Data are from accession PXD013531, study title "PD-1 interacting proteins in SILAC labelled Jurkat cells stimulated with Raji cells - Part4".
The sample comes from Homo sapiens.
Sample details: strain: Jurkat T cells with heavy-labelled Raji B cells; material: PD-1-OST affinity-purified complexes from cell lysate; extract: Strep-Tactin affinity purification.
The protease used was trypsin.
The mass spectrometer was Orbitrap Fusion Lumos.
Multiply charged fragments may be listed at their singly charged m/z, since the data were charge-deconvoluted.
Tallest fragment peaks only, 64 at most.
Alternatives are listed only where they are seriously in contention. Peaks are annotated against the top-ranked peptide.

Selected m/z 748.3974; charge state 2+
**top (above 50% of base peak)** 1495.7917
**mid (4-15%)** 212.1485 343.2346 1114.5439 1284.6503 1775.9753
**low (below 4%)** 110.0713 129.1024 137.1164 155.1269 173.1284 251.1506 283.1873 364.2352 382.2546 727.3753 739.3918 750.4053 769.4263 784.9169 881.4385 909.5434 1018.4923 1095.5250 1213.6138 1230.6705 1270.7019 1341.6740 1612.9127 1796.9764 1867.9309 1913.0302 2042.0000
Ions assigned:
137.1164 y1-H2O
155.1269 y1
212.1485 y2
283.1873 y3
382.2546 y4
727.3753 y7
739.3918 p-H2O 2+
769.4263 b7
1114.5439 b10
1213.6138 b11
1284.6503 b12
1341.6740 b13
1495.7917 p
Best match: R(+10.01)LGIFGDTEDVAGK(+8.01)
Chance of being right: 0.90
Elemental formula: C52[13C]12H104N12[15N]6O22; Calculated mass: 1494.7797 Da; Precursor mass error: +0.3 ppm; Share of listed intensity explained: 75%; Bonds covered: 5 of 13; Neutral mass: 1494.780 Da; Residues the ladder does not order: R1-D7, T8-D10